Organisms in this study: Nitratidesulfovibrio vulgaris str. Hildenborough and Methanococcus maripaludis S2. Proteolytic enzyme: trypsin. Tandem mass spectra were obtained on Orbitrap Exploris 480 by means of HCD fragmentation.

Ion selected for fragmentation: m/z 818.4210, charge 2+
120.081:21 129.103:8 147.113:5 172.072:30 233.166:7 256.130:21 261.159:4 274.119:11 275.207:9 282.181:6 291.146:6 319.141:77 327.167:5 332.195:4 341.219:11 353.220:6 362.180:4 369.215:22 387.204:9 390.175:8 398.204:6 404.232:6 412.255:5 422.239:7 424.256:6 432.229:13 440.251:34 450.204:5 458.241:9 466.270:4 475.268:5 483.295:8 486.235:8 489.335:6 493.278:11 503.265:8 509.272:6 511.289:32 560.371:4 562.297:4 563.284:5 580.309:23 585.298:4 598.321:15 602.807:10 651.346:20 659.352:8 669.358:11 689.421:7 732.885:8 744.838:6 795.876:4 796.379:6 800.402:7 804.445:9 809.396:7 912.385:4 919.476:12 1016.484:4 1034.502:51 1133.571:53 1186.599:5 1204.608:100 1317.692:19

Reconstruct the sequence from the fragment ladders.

The neutral mass of the precursor (m/z 818.4210, 2+) is 1634.827 Da.

y series, read from the C-terminus, beginning at water plus a proton (19.018):
y1 147.113: +128.095 = K
y2 275.207: +128.094 = K
y4 489.335: +214.128 = a gap consistent with L/I + T
y6 689.421: +200.086 = a gap consistent with A + E
y7 804.445: +115.024 = D
y8 919.476: +115.031 = D
y9 1034.502: +115.026 = D
y10 1133.571: +99.069 = V
y11 1204.608: +71.037 = A
y12 1317.692: +113.084 = L/I
Last y -> MH+ (whole peptide): 318.14 = an unresolved gap

Take a proton (1.007) as the start and read the b series from the N-terminus:
b2 172.072: +171.065 = a gap consistent with G + N
b3 319.141: +147.069 = F
b4 432.229: +113.088 = L/I
b5 503.265: +71.036 = A

Together the steps give [171.065 Da]FLAVDDD[200.086 Da][214.128 Da]KK, with each open stretch written as its mass. Leu and Ile weigh the same, so both are written L.

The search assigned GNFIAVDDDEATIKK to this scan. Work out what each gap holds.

Gap 171.065 -> GN (171.064)
Gap 200.086 -> EA (200.080)
Gap 214.128 -> TI (214.132)
Calculated mass 1634.815 Da; observed 1634.827 Da.

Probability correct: 99%
Peak labels: y11 = 1204.61 | b3 = 319.14 | y10 = 1133.57 | y9 = 1034.50 | b2 = 172.07 | immonium F = 120.08 | y12 = 1317.69 | b4 = 432.23 | y8 = 919.48 | y11 2+ = 602.81 | y2 = 275.21 | y7 = 804.45 | b5 = 503.27 | y1-H2O = 129.10 | b5-NH3 = 486.24 | y13 2+ = 732.89 | y12 2+ = 659.35 | y6 = 689.42 | FI-CO internal = 233.17 | a3 = 291.15 | a4 = 404.23 | y4 = 489.34 | y1 = 147.11 | y11-H2O = 1186.60 | a5 = 475.27 | FI internal = 261.16 | b6-NH3 = 585.30 | y9-H2O = 1016.48 | FIA internal = 332.20